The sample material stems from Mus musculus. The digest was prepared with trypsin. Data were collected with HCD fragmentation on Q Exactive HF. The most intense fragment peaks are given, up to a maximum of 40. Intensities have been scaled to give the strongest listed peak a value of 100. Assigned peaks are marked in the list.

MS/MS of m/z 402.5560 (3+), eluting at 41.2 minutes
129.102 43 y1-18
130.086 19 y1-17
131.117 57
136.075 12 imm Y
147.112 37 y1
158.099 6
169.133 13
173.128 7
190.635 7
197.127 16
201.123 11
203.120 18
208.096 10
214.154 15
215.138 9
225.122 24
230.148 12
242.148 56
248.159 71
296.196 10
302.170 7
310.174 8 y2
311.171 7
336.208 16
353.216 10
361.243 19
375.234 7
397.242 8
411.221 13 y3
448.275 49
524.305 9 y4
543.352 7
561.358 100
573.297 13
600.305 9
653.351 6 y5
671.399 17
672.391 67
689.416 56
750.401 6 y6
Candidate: MKPVPELTYK (0.90)
Molecular formula: C56H92N12O15S; Monoisotopic mass: 1204.6526 Da; Precursor error: -5.3 ppm; Bonds covered: 6 of 9; Specificity: one end was not made by the enzyme; Residues the ladder does not order: M1-V4